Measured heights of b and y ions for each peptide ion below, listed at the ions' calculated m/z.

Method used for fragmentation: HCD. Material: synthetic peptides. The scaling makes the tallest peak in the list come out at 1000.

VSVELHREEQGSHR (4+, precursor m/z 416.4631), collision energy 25
<mz>521.926</mz><i>1000</i> y13^3
<mz>689.335</mz><i>336</i> y11^2
<mz>492.915</mz><i>312</i> y12^3
<mz>568.271</mz><i>177</i> y9^2
<mz>624.813</mz><i>173</i> y10^2
<mz>459.892</mz><i>101</i> y11^3
<mz>187.108</mz><i>97</i> b2
<mz>416.878</mz><i>78</i> y10^3
<mz>499.742</mz><i>52</i> y8^2
<mz>456.231</mz><i>32</i> y4
<mz>175.119</mz><i>27</i> y1
<mz>584.290</mz><i>22</i> y5
<mz>379.183</mz><i>19</i> y9^3
<mz>842.375</mz><i>7</i> y7
<mz>399.210</mz><i>7</i> y3
<mz>713.333</mz><i>6</i> y6
<mz>312.178</mz><i>6</i> y2
<mz>738.869</mz><i>5</i> y12^2
<mz>292.649</mz><i>1</i> y5^2
<mz>228.619</mz><i>1</i> y4^2

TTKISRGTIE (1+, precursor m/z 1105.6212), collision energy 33
<mz>687.415</mz><i>1000</i> b6
<mz>958.568</mz><i>889</i> b9
<mz>444.282</mz><i>619</i> b4
<mz>331.198</mz><i>334</i> b3
<mz>662.347</mz><i>245</i> y6
<mz>575.315</mz><i>217</i> y5
<mz>531.314</mz><i>182</i> b5
<mz>845.484</mz><i>180</i> b8
<mz>1004.573</mz><i>156</i> y9
<mz>903.526</mz><i>146</i> y8
<mz>744.436</mz><i>133</i> b7
<mz>203.103</mz><i>97</i> b2
<mz>775.431</mz><i>90</i> y7

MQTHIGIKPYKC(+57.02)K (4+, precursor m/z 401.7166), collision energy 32
<mz>695.354</mz><i>1000</i> y5
<mz>497.281</mz><i>673</i> y8^2
<mz>348.181</mz><i>507</i> y5^2
<mz>307.143</mz><i>369</i> y2
<mz>147.113</mz><i>357</i> y1
<mz>435.238</mz><i>332</i> y3
<mz>553.823</mz><i>297</i> y9^2
<mz>412.228</mz><i>278</i> y6^2
<mz>598.302</mz><i>223</i> y4
<mz>448.920</mz><i>201</i> y11^3
<mz>415.238</mz><i>169</i> y10^3
<mz>622.353</mz><i>131</i> y10^2
<mz>672.876</mz><i>110</i> y11^2
<mz>260.106</mz><i>107</i> b2
<mz>491.606</mz><i>81</i> y12^3
<mz>823.449</mz><i>58</i> y6

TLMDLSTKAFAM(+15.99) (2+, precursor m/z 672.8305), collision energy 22
<mz>771.371</mz><i>1000</i> y7
<mz>1130.522</mz><i>965</i> y10
<mz>215.139</mz><i>819</i> b2
<mz>999.482</mz><i>615</i> y9
<mz>565.765</mz><i>531</i> y10^2
<mz>237.090</mz><i>506</i> y2
<mz>166.053</mz><i>491</i> y1
<mz>1108.571</mz><i>413</i> b10
<mz>1179.608</mz><i>365</i> b11
<mz>684.339</mz><i>354</i> y6
<mz>884.455</mz><i>335</i> y8
<mz>461.206</mz><i>323</i> b4
<mz>574.291</mz><i>261</i> b5
<mz>961.502</mz><i>157</i> b9
<mz>583.291</mz><i>139</i> y5
<mz>384.159</mz><i>134</i> y3
<mz>346.180</mz><i>120</i> b3
<mz>455.196</mz><i>94</i> y4
<mz>661.323</mz><i>88</i> b6
<mz>590.308</mz><i>55</i> b11^2
<mz>890.465</mz><i>48</i> b8
<mz>622.307</mz><i>42</i> y11^2
<mz>762.370</mz><i>26</i> b7

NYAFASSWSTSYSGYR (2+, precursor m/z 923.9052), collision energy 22
<mz>1280.554</mz><i>1000</i> y11
<mz>349.151</mz><i>763</i> b3
<mz>1351.591</mz><i>730</i> y12
<mz>920.411</mz><i>716</i> y8
<mz>1193.522</mz><i>594</i> y10
<mz>1498.660</mz><i>568</i> y13
<mz>278.114</mz><i>567</i> b2
<mz>1106.490</mz><i>512</i> y9
<mz>496.219</mz><i>338</i> b4
<mz>567.256</mz><i>318</i> b5
<mz>1569.697</mz><i>261</i> y14
<mz>833.379</mz><i>247</i> y7
<mz>785.352</mz><i>239</i> y14^2
<mz>732.331</mz><i>217</i> y6
<mz>645.299</mz><i>190</i> y5
<mz>482.236</mz><i>185</i> y4
<mz>654.288</mz><i>167</i> b6
<mz>395.204</mz><i>134</i> y3
<mz>749.833</mz><i>123</i> y13^2
<mz>1014.432</mz><i>52</i> b9
<mz>927.400</mz><i>50</i> b8
<mz>175.119</mz><i>50</i> y1
<mz>866.884</mz><i>49</i> y15^2
<mz>741.320</mz><i>47</i> b7
<mz>676.299</mz><i>36</i> y12^2

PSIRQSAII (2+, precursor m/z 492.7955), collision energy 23
<mz>427.248</mz><i>1000</i> b8^2
<mz>740.405</mz><i>766</i> b7
<mz>370.706</mz><i>726</i> b7^2
<mz>853.489</mz><i>432</i> b8
<mz>132.102</mz><i>233</i> y1
<mz>245.186</mz><i>181</i> y2
<mz>887.531</mz><i>63</i> y8
<mz>800.499</mz><i>37</i> y7
<mz>669.368</mz><i>31</i> b6
<mz>687.415</mz><i>27</i> y6
<mz>335.188</mz><i>26</i> b6^2
<mz>454.277</mz><i>24</i> b4
<mz>582.336</mz><i>18</i> b5
<mz>291.672</mz><i>10</i> b5^2
<mz>531.314</mz><i>6</i> y5
<mz>298.176</mz><i>6</i> b3
<mz>316.223</mz><i>5</i> y3
<mz>403.255</mz><i>4</i> y4

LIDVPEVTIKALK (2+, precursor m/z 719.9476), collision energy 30
<mz>998.624</mz><i>1000</i> y9
<mz>342.202</mz><i>733</i> b3
<mz>499.816</mz><i>263</i> y9^2
<mz>1212.720</mz><i>253</i> y11
<mz>227.175</mz><i>199</i> b2
<mz>441.271</mz><i>70</i> b4
<mz>147.113</mz><i>58</i> y1
<mz>549.350</mz><i>52</i> y10^2
<mz>673.461</mz><i>50</i> y6
<mz>1097.693</mz><i>49</i> y10
<mz>459.329</mz><i>40</i> y4
<mz>901.572</mz><i>34</i> y8
<mz>772.529</mz><i>34</i> y7
<mz>606.864</mz><i>30</i> y11^2
<mz>663.406</mz><i>26</i> y12^2
<mz>331.234</mz><i>13</i> y3
<mz>260.197</mz><i>12</i> y2
<mz>572.413</mz><i>7</i> y5

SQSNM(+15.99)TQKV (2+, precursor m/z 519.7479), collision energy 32
<mz>823.398</mz><i>1000</i> y7
<mz>216.098</mz><i>690</i> b2
<mz>246.181</mz><i>333</i> y2
<mz>736.366</mz><i>173</i> y6
<mz>622.323</mz><i>116</i> y5
<mz>475.287</mz><i>106</i> y4
<mz>118.086</mz><i>76</i> y1
<mz>374.240</mz><i>73</i> y3
<mz>303.130</mz><i>69</i> b3
<mz>417.173</mz><i>27</i> b4